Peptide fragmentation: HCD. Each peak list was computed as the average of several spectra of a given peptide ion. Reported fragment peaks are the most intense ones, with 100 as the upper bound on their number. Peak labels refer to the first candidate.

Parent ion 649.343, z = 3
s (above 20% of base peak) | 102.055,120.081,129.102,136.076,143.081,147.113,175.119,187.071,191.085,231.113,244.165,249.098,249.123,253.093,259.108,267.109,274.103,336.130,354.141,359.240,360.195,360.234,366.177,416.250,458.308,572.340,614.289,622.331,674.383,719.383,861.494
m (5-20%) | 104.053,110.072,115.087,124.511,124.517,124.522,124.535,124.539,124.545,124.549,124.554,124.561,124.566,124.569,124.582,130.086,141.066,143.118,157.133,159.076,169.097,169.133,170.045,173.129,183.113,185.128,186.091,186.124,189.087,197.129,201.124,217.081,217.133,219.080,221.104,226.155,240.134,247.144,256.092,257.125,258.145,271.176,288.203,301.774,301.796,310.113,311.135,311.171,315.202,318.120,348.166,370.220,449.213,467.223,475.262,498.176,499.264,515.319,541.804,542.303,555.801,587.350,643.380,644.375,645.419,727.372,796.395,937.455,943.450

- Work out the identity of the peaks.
  y1 147.113, y2 244.165, y3 315.202, y4 416.250, y5 515.319, y6 572.340, y7 643.380, b2 267.109, b3 366.177, b4 467.223, y1-H2O 129.102, y1-NH3 130.086, y2-H2O 226.155, y8-NH3^2 370.220, b2-H2O 249.098, b3-H2O 348.166, b4-H2O 449.213, a1 102.055, GVT-H2O internal 240.134, GVT internal 258.145, immonium H 110.072, immonium Y 136.076, y7 M+1 644.375

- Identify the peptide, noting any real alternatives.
  EHVTKPVVGY[Phospho]IAGVTAPK
Posterior probability: 98%

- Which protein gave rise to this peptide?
  Succinate--CoA ligase [ADP-forming] subunit alpha (sucD, P0AGE9), residues 224 to 241.

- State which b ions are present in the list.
  b2, b3 and b4.